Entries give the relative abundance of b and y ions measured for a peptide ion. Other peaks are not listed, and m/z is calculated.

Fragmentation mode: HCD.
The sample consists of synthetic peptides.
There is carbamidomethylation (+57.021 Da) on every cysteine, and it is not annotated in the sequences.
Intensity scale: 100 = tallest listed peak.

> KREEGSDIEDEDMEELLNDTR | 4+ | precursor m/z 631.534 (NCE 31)
175.119 | 18.01 (y1)
276.167 | 60.99 (y2)
309.664 | 7.00 (y5^2)
366.206 | 4.00 (y6^2)
391.194 | 12.00 (y3)
401.688 | 5.00 (b7^2)
458.230 | 11.00 (b8^2)
505.237 | 75.98 (y4)
522.751 | 12.00 (b9^2)
580.265 | 18.99 (b10^2)
600.310 | 3.00 (b5)
618.321 | 79.98 (y5)
644.786 | 8.00 (b11^2)
702.300 | 100.00 (b12^2)
731.405 | 31.01 (y6)
767.820 | 26.00 (b13^2)
802.369 | 7.00 (b7)
832.341 | 40.99 (b14^2)
860.447 | 32.01 (y7)
896.863 | 54.00 (b15^2)
915.453 | 8.00 (b8)
953.405 | 14.00 (b16^2)
989.490 | 9.00 (y8)
1044.496 | 11.00 (b9)
1159.523 | 4.00 (b10)
1288.565 | 4.00 (b11)

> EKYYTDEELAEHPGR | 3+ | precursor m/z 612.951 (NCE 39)
175.119 | 25.00 (y1)
232.140 | 7.00 (y2)
233.630 | 9.00 (y4^2)
258.145 | 11.00 (b2)
298.151 | 1.00 (y5^2)
329.193 | 100.00 (y3)
333.670 | 6.00 (y6^2)
390.212 | 4.00 (y7^2)
421.208 | 18.01 (b3)
466.252 | 54.00 (y4)
519.254 | 2.00 (y9^2)
576.768 | 3.00 (y10^2)
584.271 | 2.00 (b4)
595.295 | 29.00 (y5)
627.291 | 4.00 (y11^2)
666.332 | 56.01 (y6)
708.823 | 2.00 (y12^2)
779.416 | 25.00 (y7)
800.346 | 1.00 (b6)
908.458 | 14.00 (y8)
929.389 | 3.00 (b7)
1037.501 | 9.00 (y9)
1058.431 | 2.00 (b8)
1152.528 | 10.00 (y10)
1253.576 | 13.00 (y11)
1416.639 | 2.00 (y12)

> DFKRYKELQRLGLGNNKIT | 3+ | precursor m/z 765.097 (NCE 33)
120.066 | 3.28 (y1)
233.150 | 16.39 (y2)
361.245 | 6.56 (y3)
419.732 | 6.56 (b6^2)
484.253 | 8.20 (b7^2)
540.795 | 8.20 (b8^2)
547.299 | 6.56 (b4)
604.825 | 4.92 (b9^2)
682.875 | 21.32 (b10^2)
739.417 | 11.48 (b11^2)
767.928 | 13.12 (b12^2)
816.457 | 3.28 (y8)
824.470 | 18.03 (b13^2)
838.457 | 4.92 (b6)
852.981 | 32.79 (b14^2)
910.002 | 81.99 (b15^2)
967.024 | 100.00 (b16^2)
1031.071 | 80.34 (b17^2)

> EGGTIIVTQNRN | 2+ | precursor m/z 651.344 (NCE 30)
133.061 | 25.00 (y1)
187.071 | 5.00 (b2)
244.093 | 7.00 (b3)
345.140 | 18.99 (b4)
403.205 | 5.00 (y3)
458.225 | 18.99 (b5)
531.263 | 14.00 (y4)
632.311 | 75.00 (y5)
731.379 | 100.00 (y6)
844.464 | 93.99 (y7)
957.548 | 24.00 (y8)

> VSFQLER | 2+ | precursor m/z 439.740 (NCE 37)
175.119 | 75.00 (y1)
187.108 | 18.01 (b2)
304.162 | 18.99 (y2)
417.246 | 48.00 (y3)
545.304 | 50.98 (y4)
692.373 | 64.99 (y5)
779.405 | 100.00 (y6)

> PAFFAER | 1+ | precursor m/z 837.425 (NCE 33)
169.097 | 47.00 (b2)
175.119 | 100.00 (y1)
316.166 | 87.99 (b3)
375.199 | 7.00 (y3)
463.234 | 38.99 (b4)
522.267 | 10.00 (y4)
534.271 | 38.99 (b5)
663.314 | 21.00 (b6)
669.336 | 7.00 (y5)

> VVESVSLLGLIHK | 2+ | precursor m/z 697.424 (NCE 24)
147.113 | 12.00 (y1)
199.144 | 54.00 (b2)
284.172 | 21.00 (y2)
328.187 | 20.00 (b3)
397.256 | 13.00 (y3)
415.219 | 20.00 (b4)
490.319 | 1.00 (y9^2)
510.340 | 8.00 (y4)
514.287 | 10.00 (b5)
533.835 | 10.00 (y10^2)
567.361 | 50.00 (y5)
598.356 | 68.02 (y11^2)
601.319 | 5.00 (b6)
624.372 | 1.00 (b12^2)
647.890 | 22.00 (y12^2)
680.445 | 36.01 (y6)
714.403 | 5.00 (b7)
793.529 | 20.00 (y7)
827.487 | 6.00 (b8)
880.561 | 100.00 (y8)
884.509 | 4.00 (b9)
979.630 | 20.00 (y9)
997.593 | 4.00 (b10)
1066.662 | 36.01 (y10)
1110.677 | 3.00 (b11)
1195.704 | 62.01 (y11)
1247.736 | 11.00 (b12)
1294.773 | 2.00 (y12)

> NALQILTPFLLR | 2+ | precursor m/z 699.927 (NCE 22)
175.119 | 4.00 (y1)
186.087 | 21.00 (b2)
288.203 | 4.00 (y2)
299.171 | 56.01 (b3)
401.287 | 2.00 (y3)
427.230 | 43.99 (b4)
540.314 | 43.99 (b5)
550.845 | 8.00 (y9^2)
607.387 | 10.00 (y10^2)
645.408 | 54.98 (y5)
653.398 | 26.00 (b6)
746.456 | 75.00 (y6)
754.446 | 20.00 (b7)
859.540 | 100.00 (y7)
972.624 | 66.99 (y8)
1100.683 | 60.01 (y9)
1111.651 | 1.00 (b10)
1213.767 | 3.00 (y10)
1224.735 | 1.00 (b11)

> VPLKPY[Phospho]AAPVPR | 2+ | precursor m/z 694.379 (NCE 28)
175.119 | 2.00 (y1)
197.128 | 15.00 (b2)
272.172 | 11.00 (y2)
310.213 | 15.00 (b3)
438.307 | 26.00 (b4)
468.293 | 3.00 (y4)
475.728 | 15.00 (y8^2)
539.330 | 1.00 (y5)
539.776 | 49.00 (y9^2)
596.318 | 6.00 (y10^2)
644.844 | 39.99 (y11^2)
853.397 | 2.00 (y7)
920.464 | 1.00 (b8)
950.450 | 100.00 (y8)
1078.545 | 7.00 (y9)
1116.585 | 6.00 (b10)
1191.629 | 7.00 (y10)

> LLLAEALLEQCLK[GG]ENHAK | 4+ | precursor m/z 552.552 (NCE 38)
147.113 | 30.00 (y1)
218.150 | 36.01 (y2)
227.175 | 100.00 (b2)
340.259 | 32.01 (b3)
355.209 | 32.01 (y3)
411.297 | 20.00 (b4)
469.252 | 42.99 (y4)
540.339 | 25.00 (b5)
557.277 | 29.00 (y8^2)
598.294 | 71.00 (y5)
611.376 | 56.01 (b6)
621.306 | 15.00 (y9^2)
685.828 | 30.00 (y10^2)
742.370 | 40.99 (y11^2)
798.912 | 9.00 (y12^2)
840.432 | 87.01 (y6)
953.516 | 54.00 (y7)
1113.547 | 50.98 (y8)
1241.606 | 29.00 (y9)
1370.648 | 22.00 (y10)

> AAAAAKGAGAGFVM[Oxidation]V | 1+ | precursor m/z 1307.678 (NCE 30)
214.119 | 42.99 (b3)
265.122 | 23.00 (y2)
285.156 | 87.99 (b4)
356.193 | 100.00 (b5)
541.309 | 75.98 (b7)
612.346 | 71.00 (b8)
669.368 | 36.01 (b9)
740.405 | 56.98 (b10)
944.495 | 56.01 (b12)
952.492 | 49.00 (y10)
1043.563 | 91.02 (b13)

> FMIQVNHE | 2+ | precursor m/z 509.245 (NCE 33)
279.116 | 54.00 (b2)
285.119 | 45.00 (y2)
313.648 | 2.00 (y5^2)
370.190 | 7.00 (y6^2)
392.200 | 4.00 (b3)
399.162 | 38.99 (y3)
498.231 | 36.01 (y4)
626.289 | 45.00 (y5)
739.373 | 100.00 (y6)
870.414 | 17.00 (y7)